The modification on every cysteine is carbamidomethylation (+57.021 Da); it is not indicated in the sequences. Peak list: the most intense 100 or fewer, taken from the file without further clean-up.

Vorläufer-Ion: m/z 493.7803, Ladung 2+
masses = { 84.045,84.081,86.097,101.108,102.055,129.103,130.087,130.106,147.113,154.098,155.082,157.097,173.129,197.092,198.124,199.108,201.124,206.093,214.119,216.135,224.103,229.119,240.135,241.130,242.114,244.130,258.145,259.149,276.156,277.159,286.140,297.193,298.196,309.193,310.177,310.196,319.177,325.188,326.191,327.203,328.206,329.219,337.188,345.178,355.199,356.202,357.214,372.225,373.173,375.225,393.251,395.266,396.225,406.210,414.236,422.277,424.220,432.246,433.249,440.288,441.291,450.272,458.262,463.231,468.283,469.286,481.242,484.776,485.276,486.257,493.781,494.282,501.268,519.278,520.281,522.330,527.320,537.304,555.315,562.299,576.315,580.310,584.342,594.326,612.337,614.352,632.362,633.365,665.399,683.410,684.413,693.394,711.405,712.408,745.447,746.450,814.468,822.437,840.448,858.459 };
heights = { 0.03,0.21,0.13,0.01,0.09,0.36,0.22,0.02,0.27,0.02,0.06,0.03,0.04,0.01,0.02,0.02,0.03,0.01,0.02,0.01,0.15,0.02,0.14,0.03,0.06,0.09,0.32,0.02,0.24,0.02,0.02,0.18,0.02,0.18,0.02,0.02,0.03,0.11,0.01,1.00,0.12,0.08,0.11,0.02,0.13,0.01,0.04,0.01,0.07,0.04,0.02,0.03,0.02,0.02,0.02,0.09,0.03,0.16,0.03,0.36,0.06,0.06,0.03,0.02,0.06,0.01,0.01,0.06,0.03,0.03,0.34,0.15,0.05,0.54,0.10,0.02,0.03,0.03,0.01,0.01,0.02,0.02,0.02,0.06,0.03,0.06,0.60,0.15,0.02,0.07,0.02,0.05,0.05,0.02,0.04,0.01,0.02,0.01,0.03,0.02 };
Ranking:
* KTIPN[Deamidated]GDLK, probability 0.95
Modified residues: deamidation on N5
Mass error: +1.7 ppm
Explained intensity: 33%
Assignments: 84.081 -> immonium K-NH3, 86.097 -> immonium L/I, 101.108 -> a1, 129.103 -> y1-H2O, 130.087 -> y1-NH3, 130.106 -> y1-H2O M+1, 147.113 -> y1, 286.140 -> int(GDL), 357.214 -> y3-H2O, 375.225 -> y3, 414.236 -> y4-H2O, 422.277 -> b4-H2O, 432.246 -> y4, 433.249 -> y4 M+1, 440.288 -> b4, 441.291 -> b4 M+1, 484.776 -> p-H2O++, 485.276 -> p-H2O++ M+1, 493.781 -> p++, 494.282 -> p++ M+1, 527.320 -> a5, 537.304 -> b5-H2O, 555.315 -> b5, 584.342 -> a6, 594.326 -> b6-H2O, 612.337 -> b6, 822.437 -> b8-H2O, 840.448 -> b8, 858.459 -> y8

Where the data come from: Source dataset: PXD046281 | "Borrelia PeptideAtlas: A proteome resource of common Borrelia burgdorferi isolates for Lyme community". Source organism: Borreliella burgdorferi. The sample: run type: fraction series; strain: B31-5A4; extract: total proteome, high pH reversed-phase fractionation; fraction: fraction 1.